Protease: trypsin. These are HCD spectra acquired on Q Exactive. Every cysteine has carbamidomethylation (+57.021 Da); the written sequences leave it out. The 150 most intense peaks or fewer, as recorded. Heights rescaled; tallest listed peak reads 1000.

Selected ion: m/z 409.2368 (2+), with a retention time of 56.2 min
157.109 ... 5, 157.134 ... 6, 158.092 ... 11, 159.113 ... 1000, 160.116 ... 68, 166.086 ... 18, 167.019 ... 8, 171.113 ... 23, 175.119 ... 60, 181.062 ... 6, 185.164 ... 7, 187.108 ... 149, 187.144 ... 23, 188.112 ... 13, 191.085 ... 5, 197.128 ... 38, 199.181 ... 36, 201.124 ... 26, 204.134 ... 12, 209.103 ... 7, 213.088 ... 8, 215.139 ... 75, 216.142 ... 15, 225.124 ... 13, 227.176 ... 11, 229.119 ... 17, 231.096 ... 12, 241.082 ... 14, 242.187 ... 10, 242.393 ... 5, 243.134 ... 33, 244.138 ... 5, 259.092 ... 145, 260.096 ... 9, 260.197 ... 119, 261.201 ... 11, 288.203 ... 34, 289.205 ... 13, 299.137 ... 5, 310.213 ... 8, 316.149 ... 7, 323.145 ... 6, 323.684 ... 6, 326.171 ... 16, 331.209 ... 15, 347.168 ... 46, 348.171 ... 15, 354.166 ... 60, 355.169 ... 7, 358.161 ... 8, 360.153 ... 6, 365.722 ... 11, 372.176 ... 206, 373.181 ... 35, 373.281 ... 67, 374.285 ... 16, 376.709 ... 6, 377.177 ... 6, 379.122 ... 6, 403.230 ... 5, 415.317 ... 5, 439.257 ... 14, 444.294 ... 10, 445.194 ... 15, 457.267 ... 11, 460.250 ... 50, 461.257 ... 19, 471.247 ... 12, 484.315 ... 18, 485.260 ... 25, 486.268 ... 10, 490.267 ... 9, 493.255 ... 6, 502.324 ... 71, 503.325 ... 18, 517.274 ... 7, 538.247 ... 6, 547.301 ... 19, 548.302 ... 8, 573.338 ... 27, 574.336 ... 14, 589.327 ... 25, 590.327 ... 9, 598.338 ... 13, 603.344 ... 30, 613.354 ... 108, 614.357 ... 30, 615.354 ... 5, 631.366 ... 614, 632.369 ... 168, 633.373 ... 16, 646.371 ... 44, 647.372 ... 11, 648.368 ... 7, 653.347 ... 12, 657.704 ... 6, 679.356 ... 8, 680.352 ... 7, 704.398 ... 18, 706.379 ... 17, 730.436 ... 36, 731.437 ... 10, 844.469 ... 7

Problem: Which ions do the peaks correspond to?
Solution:
ion	m/z
y2	260.197
y3	373.281
y4	502.324
y5	631.366
y6	730.436
y6(2+)	365.722
b2	187.108
b3	316.149
b4	445.194
y2-H2O	242.187
y4-H2O	484.315
y5-H2O	613.354
b6-H2O	653.347
a2	159.113
internal-LI-CO	199.181
internal-VE-CO	201.124
internal-EL-CO	215.139
internal-EL-H2O	225.124
internal-LI	227.176
internal-VE	229.119
internal-EE-CO	231.096
internal-EE-H2O	241.082
internal-EL	243.134
internal-EE	259.092
internal-EEL-H2O	354.166
internal-VEE	358.161
internal-EEL	372.176
internal-VEEL	471.247
internal-EELI	485.260
a2+i	160.116
b2+i	188.112
internal-EL-CO+i	216.142
internal-EL+i	244.138
internal-EE+i	260.096
y2+i	261.201
internal-EEL-H2O+i	355.169
internal-EEL+i	373.181
y3+i	374.285
internal-EELI+i	486.268
y4+i	503.325
y5-H2O+i	614.357
y5+i	632.369
y5+2i	633.373
y6+i	731.437

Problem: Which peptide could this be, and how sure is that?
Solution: SVEELIK
Posterior probability: 90%

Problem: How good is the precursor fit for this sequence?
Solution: Error -0.3 ppm vs. calculated m/z 409.2369.

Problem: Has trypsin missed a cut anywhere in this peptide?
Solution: None were missed.

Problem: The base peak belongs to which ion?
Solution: m/z 159.113 is a2: the first 2 residues (SV), charge 1+, minus CO.

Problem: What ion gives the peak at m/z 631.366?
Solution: Peak at m/z 631.366, assigned y5: the last 5 residues (EELIK), charge 1+.